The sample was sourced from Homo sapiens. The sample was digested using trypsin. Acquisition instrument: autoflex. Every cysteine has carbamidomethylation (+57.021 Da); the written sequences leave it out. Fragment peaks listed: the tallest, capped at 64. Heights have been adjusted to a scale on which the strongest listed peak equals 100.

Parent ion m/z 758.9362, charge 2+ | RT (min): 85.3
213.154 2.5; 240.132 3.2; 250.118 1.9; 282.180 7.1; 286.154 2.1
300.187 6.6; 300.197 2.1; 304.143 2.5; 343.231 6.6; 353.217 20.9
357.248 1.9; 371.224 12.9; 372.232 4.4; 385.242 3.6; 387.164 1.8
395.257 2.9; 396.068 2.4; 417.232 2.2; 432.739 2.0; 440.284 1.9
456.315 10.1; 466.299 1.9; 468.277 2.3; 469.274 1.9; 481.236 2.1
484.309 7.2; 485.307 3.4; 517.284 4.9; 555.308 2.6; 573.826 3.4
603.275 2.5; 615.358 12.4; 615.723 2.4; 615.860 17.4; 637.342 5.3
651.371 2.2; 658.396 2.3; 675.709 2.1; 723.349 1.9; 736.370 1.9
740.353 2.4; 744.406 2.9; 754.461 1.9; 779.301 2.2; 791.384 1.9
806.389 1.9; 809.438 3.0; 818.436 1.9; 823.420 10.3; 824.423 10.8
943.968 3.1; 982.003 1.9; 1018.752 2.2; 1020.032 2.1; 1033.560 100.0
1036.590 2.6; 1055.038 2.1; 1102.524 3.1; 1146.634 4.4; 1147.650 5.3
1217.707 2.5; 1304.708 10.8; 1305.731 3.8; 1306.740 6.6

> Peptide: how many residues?
Peptide length = 12 residues.

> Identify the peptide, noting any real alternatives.
  IVSAIPIWLYWR (prob. 99%)

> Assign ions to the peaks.
b3-H2O 282.180
b3 300.187
a4 343.231
b4-H2O 353.217
b4 371.224
a5 456.315
b5-H2O 466.299
b5 484.309
y7++ 517.284
y8++ 573.826
y4 637.342
y5-NH3 806.389
y5 823.420
y5 13C 824.423
y7 1033.560
y8 1146.634
y10 1304.708

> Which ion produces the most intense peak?
The ion observed at m/z 1033.560 is y7. It represents the last 7 residues (PIWLYWR), charge 1+.